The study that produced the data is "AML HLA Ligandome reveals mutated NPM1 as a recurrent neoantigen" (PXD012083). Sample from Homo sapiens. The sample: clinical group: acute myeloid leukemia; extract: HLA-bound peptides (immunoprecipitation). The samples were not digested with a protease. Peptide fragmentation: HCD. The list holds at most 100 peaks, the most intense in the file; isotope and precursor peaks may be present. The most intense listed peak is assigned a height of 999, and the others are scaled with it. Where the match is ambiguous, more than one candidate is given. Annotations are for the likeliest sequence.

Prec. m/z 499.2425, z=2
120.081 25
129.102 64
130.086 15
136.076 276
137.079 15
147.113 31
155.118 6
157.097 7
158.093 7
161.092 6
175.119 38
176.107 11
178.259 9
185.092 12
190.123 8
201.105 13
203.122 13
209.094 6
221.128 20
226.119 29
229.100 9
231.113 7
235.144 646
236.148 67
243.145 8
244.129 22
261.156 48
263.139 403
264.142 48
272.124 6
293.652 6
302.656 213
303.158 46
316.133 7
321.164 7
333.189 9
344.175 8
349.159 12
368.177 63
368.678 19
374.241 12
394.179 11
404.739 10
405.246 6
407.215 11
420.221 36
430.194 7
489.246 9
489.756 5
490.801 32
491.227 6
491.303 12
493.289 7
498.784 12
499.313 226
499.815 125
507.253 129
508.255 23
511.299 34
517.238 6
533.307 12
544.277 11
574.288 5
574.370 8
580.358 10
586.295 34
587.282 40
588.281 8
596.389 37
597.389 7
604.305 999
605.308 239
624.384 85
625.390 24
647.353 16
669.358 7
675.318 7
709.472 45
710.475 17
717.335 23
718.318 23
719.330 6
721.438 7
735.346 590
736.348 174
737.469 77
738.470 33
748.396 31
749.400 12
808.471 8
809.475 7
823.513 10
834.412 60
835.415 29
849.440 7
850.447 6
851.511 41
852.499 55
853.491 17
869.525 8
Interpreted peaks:
ion	m/z
imm(Y)	136.076
imm(Y) isotope	137.079
internal-PS-CO	157.097
y1-NH3	158.093
y1	175.119
internal-PS	185.092
internal-MP-CO	201.105
internal-MP	229.100
a2	235.144
a2 isotope	236.148
b2	263.139
b2 isotope	264.142
internal-PSS	272.124
y6-H2O(2+)	293.652
y6(2+)	302.656
y6(2+) isotope	303.158
internal-MPS	316.133
y3	333.189
y7(2+)	368.177
y7(2+) isotope	368.678
b3	394.179
y4	420.221
internal-PSSSA	430.194
y5-H2O	489.246
y5	507.253
y5 isotope	508.255
y6-H2O	586.295
y6-NH3	587.282
y6-NH3 isotope	588.281
y6	604.305
y6 isotope	605.308
y7-H2O	717.335
y7-NH3	718.318
y7	735.346
y7 isotope	736.348
y8	834.412
y8 isotope	835.415
Assignment: YVMPSSSAR, 99%
Elemental formula: C42H68N12O14S; Calculated monoisotopic mass: 996.4699 Da; Error: +0.6 ppm; Matched intensity: 75%; Backbone bonds with an ion: 7 of 8; Protein: G/T mismatch-specific thymine DNA glycosylase (TDG, Q13569); Species: Homo sapiens; Observed mass: 996.470 Da